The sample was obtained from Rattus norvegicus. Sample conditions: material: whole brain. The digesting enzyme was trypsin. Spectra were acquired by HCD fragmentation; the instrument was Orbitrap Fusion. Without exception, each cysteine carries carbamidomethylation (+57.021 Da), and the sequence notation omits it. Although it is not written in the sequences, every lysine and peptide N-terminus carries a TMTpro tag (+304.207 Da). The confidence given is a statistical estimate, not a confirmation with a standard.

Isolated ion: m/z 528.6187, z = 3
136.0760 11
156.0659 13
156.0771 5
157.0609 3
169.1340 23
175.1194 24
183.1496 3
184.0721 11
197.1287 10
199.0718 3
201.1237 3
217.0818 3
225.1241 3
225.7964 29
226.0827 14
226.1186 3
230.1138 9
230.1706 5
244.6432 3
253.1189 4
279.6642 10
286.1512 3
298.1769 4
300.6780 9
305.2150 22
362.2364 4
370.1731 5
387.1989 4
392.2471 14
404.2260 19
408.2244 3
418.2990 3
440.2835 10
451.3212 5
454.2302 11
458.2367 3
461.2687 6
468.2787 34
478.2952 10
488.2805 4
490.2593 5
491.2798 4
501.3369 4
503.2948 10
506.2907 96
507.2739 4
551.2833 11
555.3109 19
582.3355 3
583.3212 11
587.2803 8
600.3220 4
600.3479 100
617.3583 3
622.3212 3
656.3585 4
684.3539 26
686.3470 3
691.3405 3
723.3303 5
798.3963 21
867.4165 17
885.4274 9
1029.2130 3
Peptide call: YSENSVPVTQR
Reliability: 0.99
Modifications: only the fixed ones
Chemical formula: C62[13C]7H111N17[15N]2O23
Calculated monoisotopic mass: 1582.8276 Da
Backbone bonds with an ion: 9 of 10
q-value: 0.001
From protein: RGD1566320 (Predicted) (Smim26, A6K766)
Taxon: Rattus norvegicus
Residues the ladder does not order: T9-Q10
Ion assignments: [(175.1194, "y1"), (404.2260, "y3"), (503.2948, "y4"), (600.3479, "y5"), (300.6780, "y5++"), (468.2787, "b1"), (555.3109, "b2"), (684.3539, "b3"), (798.3963, "b4"), (885.4274, "b5"), (286.1512, "y2-NH3"), (387.1989, "y3-NH3"), (582.3355, "y5-H2O"), (583.3212, "y5-NH3"), (867.4165, "b5-H2O"), (440.2835, "a1"), (656.3585, "a3"), (169.1340, "int VP-CO"), (197.1287, "int VP"), (199.0718, "int SE-H2O"), (201.1237, "int VT"), (217.0818, "int SE"), (230.1138, "int TQ"), (298.1769, "int PVT"), (136.0760, "Y immonium"), (305.2150, "tag ion")]